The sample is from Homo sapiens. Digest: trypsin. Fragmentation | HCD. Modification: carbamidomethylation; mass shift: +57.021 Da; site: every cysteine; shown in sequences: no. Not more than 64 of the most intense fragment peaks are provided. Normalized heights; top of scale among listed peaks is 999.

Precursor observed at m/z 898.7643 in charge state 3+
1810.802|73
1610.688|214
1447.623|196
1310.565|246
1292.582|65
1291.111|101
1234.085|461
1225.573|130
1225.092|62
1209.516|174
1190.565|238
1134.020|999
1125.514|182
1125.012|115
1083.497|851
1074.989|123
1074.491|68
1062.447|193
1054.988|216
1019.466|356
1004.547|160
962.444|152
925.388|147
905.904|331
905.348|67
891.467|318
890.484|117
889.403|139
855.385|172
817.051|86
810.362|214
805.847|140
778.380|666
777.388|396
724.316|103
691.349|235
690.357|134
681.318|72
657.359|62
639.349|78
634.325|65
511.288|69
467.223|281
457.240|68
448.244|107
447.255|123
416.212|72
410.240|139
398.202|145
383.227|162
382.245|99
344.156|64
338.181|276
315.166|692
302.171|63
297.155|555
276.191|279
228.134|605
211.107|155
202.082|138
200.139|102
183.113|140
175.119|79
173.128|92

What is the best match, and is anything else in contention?
INSLTGANITVYHTFHDEVDEYR 99%

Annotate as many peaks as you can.
1134.020: y19^2+
1083.497: y18^2+
315.166: b3
228.134: b2
297.155: b3-18
1234.085: y21^2+
1019.466: y16^2+
905.904: y14^2+
467.223: y3
338.181: y2
1310.565: y10
1190.565: y20^2+
1054.988: y17^2+
1610.688: y12
810.362: y6
1447.623: y11
1062.447: y8
1125.514: y19-17^2+
1209.516: y9
855.385: y13^2+
211.107: b2-17
962.444: y15^2+
925.388: y7
805.847: y12^2+
410.240: b4-18
202.082: int(NS)
1225.573: y21-17^2+
1074.989: y18-17^2+
1125.012: y19-18^2+
724.316: y11^2+
200.139: a2
1291.111: y22^2+
175.119: y1
639.349: b7-18
1810.802: y14
681.318: y5
416.212: int(NSLT)
511.288: b5-18
1074.491: y18-18^2+
344.156: int(TGAN)
302.171: int(SLT)
657.359: b7

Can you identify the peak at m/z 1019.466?
The ion observed at m/z 1019.466 is y16^2+. It represents the last 16 residues (NITVYHTFHDEVDEYR), charge 2+.